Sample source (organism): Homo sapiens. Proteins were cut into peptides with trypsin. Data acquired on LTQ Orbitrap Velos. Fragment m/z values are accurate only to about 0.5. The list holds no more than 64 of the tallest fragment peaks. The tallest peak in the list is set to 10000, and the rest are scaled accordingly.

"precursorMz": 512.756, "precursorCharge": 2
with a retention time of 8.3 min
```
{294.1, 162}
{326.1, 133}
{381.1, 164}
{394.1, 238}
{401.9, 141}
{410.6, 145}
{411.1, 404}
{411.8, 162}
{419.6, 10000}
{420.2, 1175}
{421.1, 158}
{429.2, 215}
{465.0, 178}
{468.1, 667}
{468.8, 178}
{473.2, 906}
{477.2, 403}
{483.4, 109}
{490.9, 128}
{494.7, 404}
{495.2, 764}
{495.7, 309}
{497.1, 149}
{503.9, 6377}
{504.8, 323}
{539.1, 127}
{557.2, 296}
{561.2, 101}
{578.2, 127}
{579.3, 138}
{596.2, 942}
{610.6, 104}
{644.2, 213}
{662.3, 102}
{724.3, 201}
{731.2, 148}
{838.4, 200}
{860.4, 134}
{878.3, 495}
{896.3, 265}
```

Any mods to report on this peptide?
No reportable modification.

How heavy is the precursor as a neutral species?
Evaluating 2 × (m/z − 1.00728) gives 1023.497 Da.

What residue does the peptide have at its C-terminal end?
K, lysine.

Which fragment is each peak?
{"468.1": "y4", "596.2": "y5", "724.3": "y6", "419.6": "y7^2+", "477.2": "y8^2+", "429.2": "b4", "557.2": "b5", "644.2": "b6", "878.3": "b8", "411.1": "b4-H2O", "503.9": "prec-H2O^2+"}

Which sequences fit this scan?
1. ADNKQSSFK, probability 99%

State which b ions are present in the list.
b4, b5, b6 and b8.

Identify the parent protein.
Inter-alpha-trypsin inhibitor heavy chain H1 (ITIH1, P19827), residues 516 to 524.

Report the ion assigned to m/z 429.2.
m/z 429.2 is assigned as b4, that is, the first 4 residues (ADNK), charge 1+.